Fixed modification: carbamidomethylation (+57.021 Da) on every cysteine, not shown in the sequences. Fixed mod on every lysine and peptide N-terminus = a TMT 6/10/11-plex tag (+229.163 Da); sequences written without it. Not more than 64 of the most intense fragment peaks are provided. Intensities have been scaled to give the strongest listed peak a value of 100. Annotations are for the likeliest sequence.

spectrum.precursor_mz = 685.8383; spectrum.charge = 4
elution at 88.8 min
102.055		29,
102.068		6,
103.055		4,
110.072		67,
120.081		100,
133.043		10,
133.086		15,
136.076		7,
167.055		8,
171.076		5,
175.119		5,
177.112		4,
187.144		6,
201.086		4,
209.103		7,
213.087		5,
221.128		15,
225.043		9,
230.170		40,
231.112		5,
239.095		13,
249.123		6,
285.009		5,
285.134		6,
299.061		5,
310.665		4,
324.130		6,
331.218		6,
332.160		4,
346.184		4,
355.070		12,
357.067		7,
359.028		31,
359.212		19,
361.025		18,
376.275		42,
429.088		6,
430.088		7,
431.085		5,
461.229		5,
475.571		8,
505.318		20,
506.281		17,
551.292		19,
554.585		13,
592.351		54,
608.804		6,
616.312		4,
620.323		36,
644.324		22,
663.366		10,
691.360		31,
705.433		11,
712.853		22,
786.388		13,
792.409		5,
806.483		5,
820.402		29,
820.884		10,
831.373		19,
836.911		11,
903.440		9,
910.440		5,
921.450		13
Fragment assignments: 102.055: imm. E, 110.072: imm. H, 120.081: imm. F, 133.043: imm. C(cam), 201.086: int(AE), 209.103: int(HA), 221.128: int(TF-CO), 230.170: tag ion, 231.112: int(TF-H2O), 249.123: int(TF), 285.134: int(FH), 331.218: a1, 359.212: b1, 376.275: y1, 475.571: y10³⁺, 505.318: y2, 506.281: b2, 592.351: y3, 608.804: y8²⁺, 620.323: b3, 644.324: y9²⁺, 663.366: a4, 691.360: b4, 705.433: y4, 712.853: y10²⁺, 786.388: y11²⁺, 792.409: a5, 806.483: y5, 820.402: b5, 831.373: b12²⁺, 836.911: y12²⁺, 903.440: b6-H2O, 910.440: y13²⁺, 921.450: b6
Peptide call: EFNAETFTFHADICTLSEK, carrying a sodium ion in place of a proton (+21.982 Da) at an undetermined site [90%]
Species: Homo sapiens

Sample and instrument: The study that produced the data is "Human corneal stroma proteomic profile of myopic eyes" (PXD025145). The sample is from Homo sapiens. Experimental condition: run type: fraction series; material: corneal stroma tissue (surgical lenticule); clinical group: myopia; tmt channels: low myopia (3 pools) and high myopia (3 pools); fraction: fraction 8. Protease: trypsin. Which instrument and fragmentation? Q Exactive and HCD.